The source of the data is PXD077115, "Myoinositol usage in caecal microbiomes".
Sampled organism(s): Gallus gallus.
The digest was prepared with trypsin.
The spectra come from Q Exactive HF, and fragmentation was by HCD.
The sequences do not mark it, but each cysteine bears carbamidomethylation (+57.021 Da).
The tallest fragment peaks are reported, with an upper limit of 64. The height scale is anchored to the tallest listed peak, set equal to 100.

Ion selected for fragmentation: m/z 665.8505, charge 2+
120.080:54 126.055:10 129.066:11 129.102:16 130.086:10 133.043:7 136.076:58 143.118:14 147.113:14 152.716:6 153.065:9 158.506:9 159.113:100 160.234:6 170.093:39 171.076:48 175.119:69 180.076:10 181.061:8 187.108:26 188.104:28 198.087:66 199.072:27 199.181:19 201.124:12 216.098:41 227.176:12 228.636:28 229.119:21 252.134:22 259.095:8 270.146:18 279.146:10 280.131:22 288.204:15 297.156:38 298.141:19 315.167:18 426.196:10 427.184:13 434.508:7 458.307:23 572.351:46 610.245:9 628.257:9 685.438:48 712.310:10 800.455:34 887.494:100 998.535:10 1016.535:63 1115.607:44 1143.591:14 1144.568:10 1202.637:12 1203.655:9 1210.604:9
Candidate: QSVESDINGLLR, 99%
PTMs: none
Formula: C55H95N17O21
Bonds covered: 10 of 11
Protein match: Keratin, type I cytoskeletal 20 (KRT40, A0A8V0ZQ00)
Taxon: Gallus gallus
Annotated peaks: 175.119: y1; 288.204: y2; 458.307: y4; 572.351: y5; 685.438: y6; 800.455: y7; 887.494: y8; 1016.535: y9; 1115.607: y10; 1202.637: y11; 216.098: b2; 315.167: b3; 998.535: y9-H2O; 198.087: b2-H2O; 199.072: b2-NH3; 297.156: b3-H2O; 298.141: b3-NH3; 426.196: b4-H2O; 427.184: b4-NH3; 628.257: b6-H2O; 188.104: a2; 159.113: internal-SV-CO; 187.108: internal-SV; 199.181: internal-LL-CO; 201.124: internal-VE-CO; 227.176: internal-LL; 229.119: internal-VE